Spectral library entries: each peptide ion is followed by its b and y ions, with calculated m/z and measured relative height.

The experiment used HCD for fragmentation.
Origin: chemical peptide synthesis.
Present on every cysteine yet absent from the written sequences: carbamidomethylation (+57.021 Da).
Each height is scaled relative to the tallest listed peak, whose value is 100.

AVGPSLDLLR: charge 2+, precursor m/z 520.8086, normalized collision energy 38
{171.113, 26} [b2], {175.119, 20} [y1], {228.134, 5} [b3], {288.203, 7} [y2], {401.287, 41} [y3],
{407.245, 28} [y7²⁺], {435.756, 2} [y8²⁺], {516.314, 48} [y4], {629.398, 35} [y5], {716.430, 86} [y6],
{813.483, 22} [y7], {870.504, 100} [y8], {969.573, 1} [y9]

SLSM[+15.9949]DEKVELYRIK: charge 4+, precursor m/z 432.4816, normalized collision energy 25
{147.113, 20} [y1], {201.123, 20} [b2], {260.197, 1} [y2], {346.726, 5} [y5²⁺], {393.236, 7} [y9³⁺],
{411.248, 4} [y6²⁺], {416.298, 2} [y3], {460.782, 3} [y7²⁺], {480.590, 7} [y11³⁺], {509.601, 100} [y12³⁺],
{524.829, 3} [y8²⁺], {547.296, 6} [y13³⁺], {579.361, 8} [y4], {589.351, 5} [y9²⁺], {646.864, 23} [y10²⁺],
{692.445, 5} [y5], {720.382, 3} [y11²⁺], {763.898, 2} [y12²⁺], {821.488, 3} [y6]

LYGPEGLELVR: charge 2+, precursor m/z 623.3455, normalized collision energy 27
{175.119, 10} [y1], {274.187, 6} [y2], {277.155, 40} [b2], {334.176, 17} [b3], {387.271, 8} [y3],
{456.761, 79} [y8²⁺], {485.272, 100} [y9²⁺], {516.314, 19} [y4], {560.271, 2} [b5], {566.803, 32} [y10²⁺],
{617.293, 2} [b6], {629.398, 8} [y5], {686.420, 33} [y6], {815.462, 11} [y7], {912.515, 20} [y8],
{969.536, 96} [y9], {1132.600, 7} [y10]

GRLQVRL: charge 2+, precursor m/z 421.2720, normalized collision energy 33
{132.102, 25} [y1], {214.130, 25} [b2], {288.203, 12} [y2], {327.214, 12} [b3], {355.725, 38} [b6²⁺],
{387.271, 25} [y3], {455.272, 75} [b4], {515.330, 100} [y4], {554.341, 50} [b5], {628.414, 100} [y5]

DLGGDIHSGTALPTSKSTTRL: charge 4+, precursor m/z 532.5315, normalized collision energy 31
{132.102, 5} [y1], {229.118, 11} [b2], {286.140, 1} [b3], {396.732, 1} [y7²⁺], {495.783, 17} [y9²⁺],
{519.618, 9} [y15³⁺], {552.325, 1} [y10²⁺], {557.313, 5} [y16³⁺], {577.330, 8} [y5], {595.655, 2} [y17³⁺],
{614.662, 8} [y18³⁺], {633.669, 100} [y19³⁺], {638.367, 2} [y12²⁺], {666.878, 4} [y13²⁺], {705.425, 2} [y6],
{710.394, 13} [y14²⁺], {778.923, 7} [y15²⁺], {792.457, 4} [y7], {893.505, 2} [y8], {990.558, 7} [y9]

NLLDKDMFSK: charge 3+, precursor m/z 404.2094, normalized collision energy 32
{147.113, 100} [y1], {228.134, 15} [b2], {234.145, 89} [y2], {378.191, 32} [y6²⁺], {381.213, 69} [y3],
{435.705, 68} [y7²⁺], {492.247, 30} [y8²⁺], {512.254, 37} [y4], {548.789, 10} [y9²⁺], {627.281, 76} [y5],
{755.376, 34} [y6], {870.403, 44} [y7]

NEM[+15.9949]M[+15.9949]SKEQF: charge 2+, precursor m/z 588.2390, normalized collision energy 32
{166.086, 100} [y1], {244.093, 69} [b2], {294.145, 21} [y2], {377.149, 4} [b6²⁺], {391.128, 47} [b3],
{423.187, 7} [y3], {441.670, 14} [b7²⁺], {466.696, 20} [y7²⁺], {505.700, 9} [b8²⁺], {531.218, 4} [y8²⁺],
{538.164, 15} [b4], {551.282, 28} [y4], {625.196, 11} [b5], {638.314, 49} [y5], {753.291, 8} [b6],
{785.350, 47} [y6], {882.333, 21} [b7], {932.385, 32} [y7], {1010.392, 8} [b8]

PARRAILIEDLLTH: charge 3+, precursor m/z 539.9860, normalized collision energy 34
{156.077, 75} [y1], {257.124, 20} [y2], {333.214, 1} [b6²⁺], {370.208, 2} [y3], {389.756, 2} [b7²⁺],
{446.298, 2} [b8²⁺], {483.293, 2} [y4], {510.819, 6} [b9²⁺], {568.333, 100} [b10²⁺], {569.329, 16} [y10²⁺],
{598.320, 1} [y5], {624.875, 32} [b11²⁺], {681.417, 24} [b12²⁺], {727.362, 2} [y6], {731.941, 10} [b13²⁺]

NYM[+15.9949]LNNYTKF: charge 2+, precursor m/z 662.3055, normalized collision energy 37
{166.086, 34} [y1], {278.114, 70} [b2], {294.181, 100} [y2], {395.229, 38} [y3], {425.149, 64} [b3],
{538.233, 8} [b4], {558.292, 18} [y4], {652.276, 17} [b5], {672.335, 19} [y5], {766.319, 4} [b6],
{786.378, 28} [y6], {899.462, 37} [y7], {1046.498, 14} [y8]

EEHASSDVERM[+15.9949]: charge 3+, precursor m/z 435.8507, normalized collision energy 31
{166.053, 4} [y1], {275.636, 8} [y4²⁺], {322.154, 24} [y2], {378.643, 1} [b7²⁺], {396.151, 15} [b3],
{451.197, 100} [y3], {467.188, 11} [b4], {550.265, 35} [y4], {554.221, 8} [b5], {641.253, 3} [b6],
{665.292, 10} [y5], {752.324, 2} [y6], {756.279, 32} [b7], {855.348, 1} [b8]

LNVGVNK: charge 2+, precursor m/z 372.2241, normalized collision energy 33
{147.113, 37} [y1], {228.134, 64} [b2], {261.156, 98} [y2], {360.224, 17} [y3], {417.246, 100} [y4],
{516.314, 62} [y5], {630.357, 56} [y6]

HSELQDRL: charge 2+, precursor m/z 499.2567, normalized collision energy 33
{132.102, 6} [y1], {225.098, 25} [b2], {288.203, 17} [y2], {354.141, 6} [b3], {433.709, 29} [b7²⁺],
{467.225, 3} [b4], {531.289, 9} [y4], {644.373, 17} [y5], {710.310, 3} [b6], {773.415, 34} [y6],
{860.447, 100} [y7]

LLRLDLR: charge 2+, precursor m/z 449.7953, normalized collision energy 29
{175.119, 9} [y1], {227.175, 2} [b2], {288.203, 100} [y2], {383.277, 3} [b3], {516.314, 3} [y4],
{611.388, 89} [b5], {724.472, 3} [b6]

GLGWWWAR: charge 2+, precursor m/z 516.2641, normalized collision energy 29
{171.113, 21} [b2], {175.119, 9} [y1], {228.134, 7} [b3], {246.156, 9} [y2], {309.661, 3} [y4²⁺],
{402.701, 3} [y5²⁺], {414.214, 5} [b4], {432.235, 34} [y3], {600.293, 1} [b5], {618.315, 100} [y4],
{804.394, 16} [y5], {861.415, 94} [y6]